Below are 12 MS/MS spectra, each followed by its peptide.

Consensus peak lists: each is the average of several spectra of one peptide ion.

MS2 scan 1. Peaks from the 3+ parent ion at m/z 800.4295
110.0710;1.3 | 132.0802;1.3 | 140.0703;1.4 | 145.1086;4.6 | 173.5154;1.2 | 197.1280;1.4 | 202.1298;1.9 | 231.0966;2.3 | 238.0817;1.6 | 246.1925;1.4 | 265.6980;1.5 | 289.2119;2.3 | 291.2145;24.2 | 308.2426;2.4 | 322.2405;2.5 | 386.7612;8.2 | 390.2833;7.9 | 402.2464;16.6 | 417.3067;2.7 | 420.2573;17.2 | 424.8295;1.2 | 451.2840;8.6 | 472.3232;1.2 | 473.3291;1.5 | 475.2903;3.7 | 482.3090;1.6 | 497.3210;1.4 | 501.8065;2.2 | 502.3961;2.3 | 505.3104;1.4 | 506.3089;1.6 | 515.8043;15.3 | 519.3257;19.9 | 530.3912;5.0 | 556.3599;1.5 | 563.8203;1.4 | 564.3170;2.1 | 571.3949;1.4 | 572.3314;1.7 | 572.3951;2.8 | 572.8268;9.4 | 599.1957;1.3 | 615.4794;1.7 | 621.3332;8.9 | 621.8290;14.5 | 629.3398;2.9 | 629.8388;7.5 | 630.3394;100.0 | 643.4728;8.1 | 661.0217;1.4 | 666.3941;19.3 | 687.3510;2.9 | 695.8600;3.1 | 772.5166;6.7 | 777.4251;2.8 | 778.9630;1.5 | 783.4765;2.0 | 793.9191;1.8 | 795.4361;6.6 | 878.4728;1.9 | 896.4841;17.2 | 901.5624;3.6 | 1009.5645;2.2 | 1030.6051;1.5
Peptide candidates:
#1 [iTRAQ4plex]-K[iTRAQ4plex]IIEEENDMITEFVEK[iTRAQ4plex] (confident, 99%)
Matched intensity: 84% | Cleavages seen: 15 of 15
Fragment ions:
ion	m/z
intact tag	145.1086
internal TE	231.0966
b2^2	265.6980
y1	291.2145
b3^2	322.2405
b4^2	386.7612
y2-H2O	402.2464
b1	417.3067
y2	420.2573
b5^2	451.2840
a2	502.3961
b6^2	515.8043
y3	519.3257
b2	530.3912
b7-H2O^2	563.8203
b7-NH3^2	564.3170
b7^2	572.8268
a3	615.4794
b8-H2O^2	621.3332
b8-NH3^2	621.8290
b8^2	630.3394
b3	643.4728
y4	666.3941
b9-NH3^2	687.3510
b9^2	695.8600
b4	772.5166
y5-H2O	777.4251
b11-H2O^2	793.9191
y5	795.4361
y6-H2O	878.4728
y6	896.4841
b5	901.5624
y7	1009.5645
b6	1030.6051

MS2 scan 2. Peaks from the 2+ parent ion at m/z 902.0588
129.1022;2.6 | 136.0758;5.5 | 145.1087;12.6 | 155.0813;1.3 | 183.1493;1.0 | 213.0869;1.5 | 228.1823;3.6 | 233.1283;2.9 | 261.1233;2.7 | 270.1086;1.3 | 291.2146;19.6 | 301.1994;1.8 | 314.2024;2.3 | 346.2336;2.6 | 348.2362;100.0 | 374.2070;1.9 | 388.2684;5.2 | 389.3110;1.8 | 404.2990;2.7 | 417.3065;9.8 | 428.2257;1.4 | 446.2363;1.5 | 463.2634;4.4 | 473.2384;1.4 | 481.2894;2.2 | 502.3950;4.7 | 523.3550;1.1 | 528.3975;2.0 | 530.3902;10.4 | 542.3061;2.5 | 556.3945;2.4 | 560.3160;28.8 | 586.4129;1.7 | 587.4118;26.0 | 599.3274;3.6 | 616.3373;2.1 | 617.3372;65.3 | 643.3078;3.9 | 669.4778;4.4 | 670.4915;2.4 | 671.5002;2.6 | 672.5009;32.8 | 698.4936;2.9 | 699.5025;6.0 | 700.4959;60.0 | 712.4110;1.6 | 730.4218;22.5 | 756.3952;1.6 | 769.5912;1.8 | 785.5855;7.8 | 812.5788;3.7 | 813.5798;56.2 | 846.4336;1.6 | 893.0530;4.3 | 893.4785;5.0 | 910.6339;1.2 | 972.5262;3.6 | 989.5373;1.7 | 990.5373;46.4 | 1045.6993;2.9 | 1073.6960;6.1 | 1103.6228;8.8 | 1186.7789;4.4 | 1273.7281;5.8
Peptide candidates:
#1 [iTRAQ4plex]-K[iTRAQ4plex]LGILPYLGPDGK[iTRAQ4plex] (confident, 99%)
Matched intensity: 90% | Cleavages seen: 12 of 12
Fragment ions:
ion	m/z
imm(Y)	136.0758
intact tag	145.1087
internal GP	155.0813
internal PD	213.0869
internal PY-CO	233.1283
internal PY	261.1233
internal GPD	270.1086
y1	291.2146
y2	348.2362
internal LPY	374.2070
a1	389.3110
b1	417.3065
y3-NH3	446.2363
y3	463.2634
a2	502.3950
b2	530.3902
y4-H2O	542.3061
y4	560.3160
b3	587.4118
y5-H2O	599.3274
y5	617.3372
internal PYLGPD	643.3078
a4	672.5009
b4	700.4959
y6-H2O	712.4110
y6	730.4218
a5	785.5855
b5	813.5798
parent-H2O^2	893.0530
y7	893.4785
b6	910.6339
y8-H2O	972.5262
y8	990.5373
a7	1045.6993
b7	1073.6960
y9	1103.6228
b8	1186.7789
y11	1273.7281

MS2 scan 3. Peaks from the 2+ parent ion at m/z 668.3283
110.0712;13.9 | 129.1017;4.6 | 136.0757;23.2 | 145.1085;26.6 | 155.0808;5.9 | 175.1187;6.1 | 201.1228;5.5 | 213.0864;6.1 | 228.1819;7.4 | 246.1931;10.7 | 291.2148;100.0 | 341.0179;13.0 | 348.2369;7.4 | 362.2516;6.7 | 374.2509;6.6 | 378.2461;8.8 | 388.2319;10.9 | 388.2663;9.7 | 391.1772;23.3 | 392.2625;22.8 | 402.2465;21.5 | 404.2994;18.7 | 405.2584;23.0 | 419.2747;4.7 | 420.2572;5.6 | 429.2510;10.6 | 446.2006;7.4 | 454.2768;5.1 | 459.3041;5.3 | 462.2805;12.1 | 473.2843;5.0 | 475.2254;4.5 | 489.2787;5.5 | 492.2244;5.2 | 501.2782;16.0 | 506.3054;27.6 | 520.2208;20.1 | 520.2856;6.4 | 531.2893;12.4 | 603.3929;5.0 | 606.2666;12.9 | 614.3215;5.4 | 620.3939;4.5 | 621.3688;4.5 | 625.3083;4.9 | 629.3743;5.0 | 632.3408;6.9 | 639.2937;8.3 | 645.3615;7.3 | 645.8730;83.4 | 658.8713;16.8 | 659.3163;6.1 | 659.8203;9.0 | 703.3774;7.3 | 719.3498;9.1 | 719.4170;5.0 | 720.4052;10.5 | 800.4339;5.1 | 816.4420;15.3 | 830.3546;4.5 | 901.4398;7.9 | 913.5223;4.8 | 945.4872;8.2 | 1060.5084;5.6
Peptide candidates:
#1 [iTRAQ4plex]-MDEFYNTK[iTRAQ4plex] (confident, 99%)
Matched intensity: 39% | Cleavages seen: 6 of 7
Fragment ions:
ion	m/z
imm(Y)	136.0757
intact tag	145.1085
y1	291.2148
y2-H2O	374.2509
b2	391.1772
y2	392.2625
y3-NH3	489.2787
a3	492.2244
y3	506.3054
b3	520.2208
parent-H2O^2	659.3163
parent-NH3^2	659.8203
y5	816.4420
b5	830.3546
y6	945.4872
y7	1060.5084

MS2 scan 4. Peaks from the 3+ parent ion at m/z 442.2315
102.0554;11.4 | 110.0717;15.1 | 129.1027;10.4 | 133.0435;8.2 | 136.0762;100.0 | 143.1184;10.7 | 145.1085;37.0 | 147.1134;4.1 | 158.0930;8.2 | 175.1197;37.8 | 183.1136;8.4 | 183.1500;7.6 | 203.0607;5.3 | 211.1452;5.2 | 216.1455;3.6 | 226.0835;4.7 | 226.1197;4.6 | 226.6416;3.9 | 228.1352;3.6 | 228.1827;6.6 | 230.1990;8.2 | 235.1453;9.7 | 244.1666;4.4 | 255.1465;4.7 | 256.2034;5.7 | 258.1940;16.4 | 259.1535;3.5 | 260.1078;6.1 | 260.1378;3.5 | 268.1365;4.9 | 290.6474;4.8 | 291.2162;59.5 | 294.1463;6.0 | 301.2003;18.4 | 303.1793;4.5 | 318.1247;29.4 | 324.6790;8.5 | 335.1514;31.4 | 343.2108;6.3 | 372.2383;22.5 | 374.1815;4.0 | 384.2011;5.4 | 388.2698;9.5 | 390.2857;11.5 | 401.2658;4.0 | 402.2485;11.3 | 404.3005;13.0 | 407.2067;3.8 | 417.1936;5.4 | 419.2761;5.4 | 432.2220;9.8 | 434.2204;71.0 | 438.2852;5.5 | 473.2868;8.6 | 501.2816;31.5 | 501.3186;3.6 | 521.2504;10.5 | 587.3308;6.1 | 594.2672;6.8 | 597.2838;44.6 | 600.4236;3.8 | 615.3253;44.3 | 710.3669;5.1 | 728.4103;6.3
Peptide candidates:
#1 [iTRAQ4plex]-INENLYVC[Carbamidomethyl]R (confident, 99%)
Matched intensity: 61% | Cleavages seen: 8 of 8
Fragment ions:
ion	m/z
imm(E)	102.0554
imm(C(cam))	133.0435
imm(Y)	136.0762
intact tag	145.1085
y1-NH3	158.0930
y1	175.1197
internal NL	228.1352
a1	230.1990
b1	258.1940
internal VC[Carbamidomethyl]	260.1078
y2-NH3	318.1247
y2	335.1514
b2	372.2383
y3-NH3	417.1936
y3	434.2204
a3	473.2868
b3	501.2816
a4	587.3308
y4	597.2838
b4	615.3253
y5	710.3669
b5	728.4103

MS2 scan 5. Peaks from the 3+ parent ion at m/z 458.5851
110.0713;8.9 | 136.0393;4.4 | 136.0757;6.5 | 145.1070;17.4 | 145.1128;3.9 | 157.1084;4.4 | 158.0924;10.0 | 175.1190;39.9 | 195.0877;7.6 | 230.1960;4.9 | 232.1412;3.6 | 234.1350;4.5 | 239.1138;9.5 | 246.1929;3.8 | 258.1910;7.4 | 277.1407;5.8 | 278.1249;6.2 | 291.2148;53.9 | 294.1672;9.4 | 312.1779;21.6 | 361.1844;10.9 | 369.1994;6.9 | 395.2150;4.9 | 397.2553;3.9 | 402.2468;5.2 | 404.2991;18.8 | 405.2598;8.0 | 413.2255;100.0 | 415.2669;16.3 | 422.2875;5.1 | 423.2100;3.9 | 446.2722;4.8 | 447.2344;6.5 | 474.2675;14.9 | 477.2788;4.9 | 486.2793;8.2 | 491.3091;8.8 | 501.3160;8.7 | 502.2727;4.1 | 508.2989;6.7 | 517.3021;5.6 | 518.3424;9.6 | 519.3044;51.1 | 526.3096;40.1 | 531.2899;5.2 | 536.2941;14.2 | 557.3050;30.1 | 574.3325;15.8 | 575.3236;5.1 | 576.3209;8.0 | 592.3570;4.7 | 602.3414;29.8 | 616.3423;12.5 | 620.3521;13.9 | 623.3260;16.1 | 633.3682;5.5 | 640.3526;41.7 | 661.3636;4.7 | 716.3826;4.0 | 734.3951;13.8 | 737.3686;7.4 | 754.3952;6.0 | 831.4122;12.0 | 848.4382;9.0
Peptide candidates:
#1 [iTRAQ4plex]-IFNTNNLTHR (confident, 99%)
Matched intensity: 61% | Cleavages seen: 9 of 9
Fragment ions:
ion	m/z
imm(H)	110.0713
intact tag	145.1070
y1-H2O	157.1084
y1-NH3	158.0924
y1	175.1190
a1	230.1960
internal TH	239.1138
b1	258.1910
y2-H2O	294.1672
y2	312.1779
y3-H2O	395.2150
b2	405.2598
y3	413.2255
a3	491.3091
b3-NH3	502.2727
y4-H2O	508.2989
b3	519.3044
y4	526.3096
a4	592.3570
b4-H2O	602.3414
b4	620.3521
y5-NH3	623.3260
y5	640.3526
b5-H2O	716.3826
b5	734.3951
y6-NH3	737.3686
y6	754.3952
b6-NH3	831.4122
b6	848.4382

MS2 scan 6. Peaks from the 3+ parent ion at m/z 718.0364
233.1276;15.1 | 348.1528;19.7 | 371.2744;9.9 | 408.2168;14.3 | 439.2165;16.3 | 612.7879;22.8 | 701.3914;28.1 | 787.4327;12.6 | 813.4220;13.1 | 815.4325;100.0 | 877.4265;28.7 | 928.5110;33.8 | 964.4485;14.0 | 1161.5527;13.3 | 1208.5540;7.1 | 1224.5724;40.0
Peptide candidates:
#1 [iTRAQ4plex]-IIESNNIPYSPNNNM[Oxidation]K[iTRAQ4plex] (probable, 90%)
Matched intensity: 87% | Cleavages seen: 6 of 15
Fragment ions:
ion	m/z
internal PYS	348.1528
b2	371.2744
y6^2	439.2165
y9^2	612.7879
b5	701.3914
a6	787.4327
y6-CH4SO	813.4220
b6	815.4325
y6	877.4265
b7	928.5110
y7	964.4485
y9	1224.5724

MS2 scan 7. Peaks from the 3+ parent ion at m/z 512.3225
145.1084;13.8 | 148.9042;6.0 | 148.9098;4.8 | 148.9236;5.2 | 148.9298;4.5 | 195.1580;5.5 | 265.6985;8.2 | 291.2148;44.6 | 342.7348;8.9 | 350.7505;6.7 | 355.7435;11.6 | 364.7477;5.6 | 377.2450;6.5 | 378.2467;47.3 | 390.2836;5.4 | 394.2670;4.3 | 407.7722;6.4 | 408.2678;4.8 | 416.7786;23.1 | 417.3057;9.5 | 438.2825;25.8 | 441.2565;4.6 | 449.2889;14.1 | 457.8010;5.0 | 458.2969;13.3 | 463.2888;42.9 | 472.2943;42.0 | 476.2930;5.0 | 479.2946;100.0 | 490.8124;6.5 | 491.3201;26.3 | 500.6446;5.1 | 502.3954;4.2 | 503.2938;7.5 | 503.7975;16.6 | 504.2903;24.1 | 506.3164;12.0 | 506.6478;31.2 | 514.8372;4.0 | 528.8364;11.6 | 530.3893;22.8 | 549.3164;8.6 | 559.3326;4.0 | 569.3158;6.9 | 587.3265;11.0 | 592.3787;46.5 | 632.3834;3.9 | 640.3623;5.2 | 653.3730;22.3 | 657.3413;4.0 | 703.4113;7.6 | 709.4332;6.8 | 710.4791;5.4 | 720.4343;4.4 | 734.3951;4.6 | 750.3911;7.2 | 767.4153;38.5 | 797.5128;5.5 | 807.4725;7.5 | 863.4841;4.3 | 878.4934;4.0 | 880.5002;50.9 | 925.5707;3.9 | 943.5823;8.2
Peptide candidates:
#1 [iTRAQ4plex]-K[iTRAQ4plex]IPTSQITSK[iTRAQ4plex] (confident, 99%)
Matched intensity: 55% | Cleavages seen: 8 of 9
Fragment ions:
ion	m/z
intact tag	145.1084
b2^2	265.6985
y1	291.2148
b4-H2O^2	355.7435
b4^2	364.7477
y2	378.2467
b5^2	408.2678
b1	417.3057
b6-H2O^2	463.2888
b6^2	472.2943
y3	479.2946
a2	502.3954
y8^2	503.2938
parent-H2O^3	506.3164
parent-NH3^3	506.6478
b7^2	528.8364
b2	530.3893
y4	592.3787
y5-NH3	703.4113
b4-H2O	710.4791
y5	720.4343
b5-H2O	797.5128
y6	807.4725
b6-H2O	925.5707
b6	943.5823

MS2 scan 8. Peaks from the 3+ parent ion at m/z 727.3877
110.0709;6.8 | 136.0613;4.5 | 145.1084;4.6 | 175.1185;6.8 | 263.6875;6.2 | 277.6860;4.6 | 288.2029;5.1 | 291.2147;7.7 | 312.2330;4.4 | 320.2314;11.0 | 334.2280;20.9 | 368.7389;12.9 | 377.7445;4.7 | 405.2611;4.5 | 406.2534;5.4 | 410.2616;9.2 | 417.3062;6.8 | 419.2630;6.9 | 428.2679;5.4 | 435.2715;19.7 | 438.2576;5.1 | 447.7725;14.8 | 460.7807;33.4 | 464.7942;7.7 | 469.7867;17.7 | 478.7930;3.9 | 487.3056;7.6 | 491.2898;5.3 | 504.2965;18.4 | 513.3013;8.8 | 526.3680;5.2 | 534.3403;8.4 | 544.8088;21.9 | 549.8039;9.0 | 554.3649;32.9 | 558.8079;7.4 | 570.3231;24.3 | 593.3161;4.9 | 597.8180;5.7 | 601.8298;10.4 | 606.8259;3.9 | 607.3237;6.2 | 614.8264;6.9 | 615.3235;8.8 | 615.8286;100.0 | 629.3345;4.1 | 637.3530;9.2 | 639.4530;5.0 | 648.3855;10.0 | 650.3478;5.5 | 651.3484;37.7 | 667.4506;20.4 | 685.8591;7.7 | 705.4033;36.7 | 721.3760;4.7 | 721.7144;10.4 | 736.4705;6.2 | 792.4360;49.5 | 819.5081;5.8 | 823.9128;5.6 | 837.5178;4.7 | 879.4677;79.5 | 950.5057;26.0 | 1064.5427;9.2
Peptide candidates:
#1 [iTRAQ4plex]-K[iTRAQ4plex]HISTTC[Carbamidomethyl]NASSGNVFLR (confident, 99%)
Matched intensity: 69% | Cleavages seen: 16 of 16
Fragment ions:
ion	m/z
imm(H)	110.0709
intact tag	145.1084
y1	175.1185
b2^2	277.6860
y2	288.2029
b3^2	334.2280
b4-H2O^2	368.7389
b4^2	377.7445
b1	417.3062
b5-H2O^2	419.2630
b5^2	428.2679
y3	435.2715
b6-H2O^2	469.7867
b6^2	478.7930
a2	526.3680
y4	534.3403
b7-H2O^2	549.8039
b2	554.3649
b7^2	558.8079
b8-H2O^2	606.8259
b8^2	615.8286
a3	639.4530
y5	648.3855
b9^2	651.3484
b3	667.4506
b10-H2O^2	685.8591
y6	705.4033
parent-NH3^3	721.7144
b4-H2O	736.4705
y7	792.4360
b13^2	823.9128
b5-H2O	837.5178
y8	879.4677
y9	950.5057
y10	1064.5427

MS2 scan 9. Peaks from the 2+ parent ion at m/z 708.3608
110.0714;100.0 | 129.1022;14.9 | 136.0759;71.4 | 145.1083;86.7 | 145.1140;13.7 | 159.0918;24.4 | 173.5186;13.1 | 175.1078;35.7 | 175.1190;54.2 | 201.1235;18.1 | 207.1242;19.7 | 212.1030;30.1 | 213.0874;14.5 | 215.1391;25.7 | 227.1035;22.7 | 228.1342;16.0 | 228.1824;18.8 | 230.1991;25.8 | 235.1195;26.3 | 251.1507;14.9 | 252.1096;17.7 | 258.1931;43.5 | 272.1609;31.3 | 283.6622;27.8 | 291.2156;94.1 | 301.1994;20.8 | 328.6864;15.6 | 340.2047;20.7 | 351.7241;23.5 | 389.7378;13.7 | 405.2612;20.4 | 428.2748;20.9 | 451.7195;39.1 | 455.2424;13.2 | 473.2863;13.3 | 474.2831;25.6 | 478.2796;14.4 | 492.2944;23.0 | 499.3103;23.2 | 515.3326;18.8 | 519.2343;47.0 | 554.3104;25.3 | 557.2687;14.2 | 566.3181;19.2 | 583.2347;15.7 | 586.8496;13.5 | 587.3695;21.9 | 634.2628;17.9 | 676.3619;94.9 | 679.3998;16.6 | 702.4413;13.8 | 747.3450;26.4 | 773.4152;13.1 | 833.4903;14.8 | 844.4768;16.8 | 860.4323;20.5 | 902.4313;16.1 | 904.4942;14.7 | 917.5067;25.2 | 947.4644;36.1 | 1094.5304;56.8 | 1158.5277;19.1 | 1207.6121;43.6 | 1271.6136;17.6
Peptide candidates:
#1 [iTRAQ4plex]-LFSLLDM[Oxidation]C[Carbamidomethyl]TR (probable, 90%)
Matched intensity: 36% | Cleavages seen: 5 of 9
Fragment ions:
ion	m/z
intact tag	145.1083
y1	175.1190
a1	230.1991
b1	258.1931
b2	405.2612
b3-H2O	474.2831
b3	492.2944
y4-CH4SO	519.2343
y4	583.2347
b4-H2O	587.3695
y5-CH4SO	634.2628
parent-CH4SO^2	676.3619
y6-CH4SO	747.3450
b6	833.4903
y7-CH4SO	860.4323
y8-CH4SO	947.4644
y9-CH4SO	1094.5304
y9	1158.5277

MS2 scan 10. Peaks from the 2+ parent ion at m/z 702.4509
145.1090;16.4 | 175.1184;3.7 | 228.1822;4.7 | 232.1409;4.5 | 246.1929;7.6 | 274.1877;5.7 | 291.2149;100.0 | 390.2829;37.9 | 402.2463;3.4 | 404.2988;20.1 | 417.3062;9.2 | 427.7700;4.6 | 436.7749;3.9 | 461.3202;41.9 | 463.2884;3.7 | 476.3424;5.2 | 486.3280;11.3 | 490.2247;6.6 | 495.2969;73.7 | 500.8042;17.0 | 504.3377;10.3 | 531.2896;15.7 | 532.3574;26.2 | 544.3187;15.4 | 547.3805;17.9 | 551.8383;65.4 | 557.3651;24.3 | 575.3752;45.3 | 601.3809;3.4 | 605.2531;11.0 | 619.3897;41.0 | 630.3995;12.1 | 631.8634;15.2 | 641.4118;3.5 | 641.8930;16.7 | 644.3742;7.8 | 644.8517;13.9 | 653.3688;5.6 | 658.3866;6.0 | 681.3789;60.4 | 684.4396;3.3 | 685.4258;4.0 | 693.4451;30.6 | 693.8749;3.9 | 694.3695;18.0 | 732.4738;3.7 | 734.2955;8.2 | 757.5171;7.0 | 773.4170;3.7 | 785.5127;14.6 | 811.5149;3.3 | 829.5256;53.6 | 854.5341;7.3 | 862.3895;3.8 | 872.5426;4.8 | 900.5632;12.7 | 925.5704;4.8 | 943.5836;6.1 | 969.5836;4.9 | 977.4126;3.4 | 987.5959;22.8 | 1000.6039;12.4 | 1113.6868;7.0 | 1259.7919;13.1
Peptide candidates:
#1 [iTRAQ4plex]-K[iTRAQ4plex]SAPISAGIK[iTRAQ4plex] (confident, 99%)
Matched intensity: 55% | Cleavages seen: 9 of 9
Fragment ions:
ion	m/z
intact tag	145.1090
y1-NH3	274.1877
y1	291.2149
y2	404.2988
b1	417.3062
b6-H2O^2	427.7700
b6^2	436.7749
y3	461.3202
b7-H2O^2	463.2884
a2	476.3424
b2-H2O	486.3280
b8^2	500.8042
b2	504.3377
y4	532.3574
a3	547.3805
b3	575.3752
y5-H2O	601.3809
y5	619.3897
parent-H2O^2	693.4451
y6	732.4738
a5	757.5171
b5	785.5127
y7-H2O	811.5149
y7	829.5256
b6-H2O	854.5341
b6	872.5426
y8	900.5632
b7-H2O	925.5704
b7	943.5836
y9-H2O	969.5836
y9	987.5959
b8	1000.6039
b9	1113.6868

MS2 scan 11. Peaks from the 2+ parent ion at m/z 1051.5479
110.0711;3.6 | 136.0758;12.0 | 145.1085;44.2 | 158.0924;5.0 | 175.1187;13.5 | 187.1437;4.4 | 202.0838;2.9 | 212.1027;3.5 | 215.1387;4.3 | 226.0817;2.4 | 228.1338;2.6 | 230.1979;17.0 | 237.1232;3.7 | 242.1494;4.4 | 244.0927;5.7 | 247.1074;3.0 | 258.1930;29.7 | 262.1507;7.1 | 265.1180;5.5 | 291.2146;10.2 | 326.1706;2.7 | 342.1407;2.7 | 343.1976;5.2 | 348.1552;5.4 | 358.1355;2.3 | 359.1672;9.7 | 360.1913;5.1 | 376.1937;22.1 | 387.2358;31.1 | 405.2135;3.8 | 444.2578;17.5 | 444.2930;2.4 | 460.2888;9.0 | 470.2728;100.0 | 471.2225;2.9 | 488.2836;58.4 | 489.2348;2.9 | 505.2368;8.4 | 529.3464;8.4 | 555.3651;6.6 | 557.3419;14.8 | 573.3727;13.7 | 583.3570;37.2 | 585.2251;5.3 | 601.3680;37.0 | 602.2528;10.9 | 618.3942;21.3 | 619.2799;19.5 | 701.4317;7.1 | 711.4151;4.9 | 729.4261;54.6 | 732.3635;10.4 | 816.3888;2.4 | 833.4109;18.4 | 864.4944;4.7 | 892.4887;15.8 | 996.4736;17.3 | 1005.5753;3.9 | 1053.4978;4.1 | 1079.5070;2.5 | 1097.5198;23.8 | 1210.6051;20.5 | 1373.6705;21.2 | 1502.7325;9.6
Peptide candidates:
#1 [iTRAQ4plex]-IETLQYLTYTINENSR (confident, 99%)
Matched intensity: 86% | Cleavages seen: 15 of 15
Fragment ions:
ion	m/z
imm(Y)	136.0758
intact tag	145.1085
y1-NH3	158.0924
y1	175.1187
internal TL-CO	187.1437
internal NS	202.0838
internal TL	215.1387
internal NE-H2O	226.0817
internal IN	228.1338
a1	230.1979
internal TY-CO	237.1232
internal LQ	242.1494
internal NE	244.0927
internal TY-H2O	247.1074
b1	258.1930
y2	262.1507
internal TY	265.1180
internal TLQ	343.1976
internal NEN	358.1355
y3-NH3	359.1672
y3	376.1937
b2	387.2358
internal LQY	405.2135
a3	460.2888
b3-H2O	470.2728
internal INEN	471.2225
b3	488.2836
y4	505.2368
a4	573.3727
b4-H2O	583.3570
b4	601.3680
y5-NH3	602.2528
y5	619.2799
a5	701.4317
b5-H2O	711.4151
b5	729.4261
y6	732.3635
y7-NH3	816.3888
y7	833.4109
a6	864.4944
b6	892.4887
y8	996.4736
b7	1005.5753
y9-H2O	1079.5070
y9	1097.5198
y10	1210.6051
y11	1373.6705

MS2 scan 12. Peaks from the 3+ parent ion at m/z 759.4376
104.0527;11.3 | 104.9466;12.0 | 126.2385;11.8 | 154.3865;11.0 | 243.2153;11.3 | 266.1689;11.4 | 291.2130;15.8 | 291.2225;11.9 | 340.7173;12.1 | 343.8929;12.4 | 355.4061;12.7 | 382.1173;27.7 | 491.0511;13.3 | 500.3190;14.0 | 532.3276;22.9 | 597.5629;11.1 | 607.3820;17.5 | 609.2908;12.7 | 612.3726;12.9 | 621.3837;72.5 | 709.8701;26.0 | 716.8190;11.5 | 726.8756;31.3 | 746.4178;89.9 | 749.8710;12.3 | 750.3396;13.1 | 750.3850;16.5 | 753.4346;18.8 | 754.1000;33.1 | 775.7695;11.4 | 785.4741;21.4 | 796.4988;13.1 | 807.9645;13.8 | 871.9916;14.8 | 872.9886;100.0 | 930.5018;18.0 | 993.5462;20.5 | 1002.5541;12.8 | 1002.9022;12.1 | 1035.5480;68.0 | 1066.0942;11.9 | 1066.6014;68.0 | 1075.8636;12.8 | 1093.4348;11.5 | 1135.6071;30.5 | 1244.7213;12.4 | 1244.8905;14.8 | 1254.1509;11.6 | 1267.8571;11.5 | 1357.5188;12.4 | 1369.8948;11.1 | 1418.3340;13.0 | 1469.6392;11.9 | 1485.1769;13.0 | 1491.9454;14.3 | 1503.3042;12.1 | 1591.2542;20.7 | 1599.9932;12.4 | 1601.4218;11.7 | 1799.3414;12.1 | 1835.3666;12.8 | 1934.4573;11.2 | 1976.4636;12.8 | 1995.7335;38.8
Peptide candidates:
#1 [iTRAQ4plex]-K[iTRAQ4plex]DGPVPSK[iTRAQ4plex]PFEEIEK[iTRAQ4plex] (probable, 90%)
Matched intensity: 36% | Cleavages seen: 6 of 14
Fragment ions:
ion	m/z
y1	291.2130
b2	532.3276
b8-H2O^2	612.3726
b8^2	621.3837
y10^2	746.4178
parent-H2O^3	753.4346
b5	785.4741
b11^2	807.9645
y13^2	872.9886
y14^2	930.5018
b14^2	993.5462
y7	1035.5480

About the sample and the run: Derived from Plasmodium falciparum. The technique used to fragment the peptides was HCD.